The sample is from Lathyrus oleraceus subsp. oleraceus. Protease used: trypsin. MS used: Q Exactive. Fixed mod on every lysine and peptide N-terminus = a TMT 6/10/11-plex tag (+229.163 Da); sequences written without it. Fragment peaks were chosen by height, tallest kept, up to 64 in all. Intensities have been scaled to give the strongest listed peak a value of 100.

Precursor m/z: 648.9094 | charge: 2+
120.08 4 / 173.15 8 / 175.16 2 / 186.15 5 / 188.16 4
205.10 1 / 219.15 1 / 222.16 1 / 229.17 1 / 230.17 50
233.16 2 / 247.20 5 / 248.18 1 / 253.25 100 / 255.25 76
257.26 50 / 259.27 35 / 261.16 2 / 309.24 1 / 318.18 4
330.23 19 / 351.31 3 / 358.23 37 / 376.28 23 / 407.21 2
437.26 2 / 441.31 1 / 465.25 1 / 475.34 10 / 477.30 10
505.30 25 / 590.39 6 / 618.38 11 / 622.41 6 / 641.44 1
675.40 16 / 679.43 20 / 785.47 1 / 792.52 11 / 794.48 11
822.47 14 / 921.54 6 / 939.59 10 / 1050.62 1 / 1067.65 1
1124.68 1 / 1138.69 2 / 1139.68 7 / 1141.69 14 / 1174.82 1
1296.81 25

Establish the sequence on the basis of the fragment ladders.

Precursor neutral mass is 1295.804 Da (m/z 648.9094, charge state 2+).

y series, C-terminal end first, starting from the mass of water plus a proton (19.018):
y1 376.28: +357.26 = K(+229.16)
y2 475.34: +99.06 = V
y3 622.41: +147.07 = F
y4 679.43: +57.02 = G
y5 792.52: +113.09 = L/I
y6 939.59: +147.07 = F
Delta mass, final y ion to intact peptide (MH+): 357.22 = Q with the terminal +229.16

b series (read from the N-terminus; start 1.007, a proton):
b1 358.23: +357.22 = Q with the terminal +229.16
b2 505.30: +147.07 = F
b3 618.38: +113.08 = L/I
b4 675.40: +57.02 = G
b5 822.47: +147.07 = F
b6 921.54: +99.07 = V
Subtracting water and the last b ion from MH+: 357.26 = K(+229.16)

The sequence assigned to this spectrum is QFLGFVK, and its computed mass is 1295.801 Da. The steps do not tell L from I, so the letters chosen there are not shown by the ladders.

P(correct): 99%
Fragment matches: 120.08 = immonium F, 230.17 = whole tag, 318.18 = internal FLG, 330.23 = a1, 358.23 = b1, 376.28 = y1, 465.25 = internal FLGF, 475.34 = y2, 477.30 = a2, 505.30 = b2, 590.39 = a3, 618.38 = b3, 622.41 = y3, 675.40 = b4, 679.43 = y4, 792.52 = y5, 794.48 = a5, 822.47 = b5, 921.54 = b6, 939.59 = y6, 1296.81 = precursor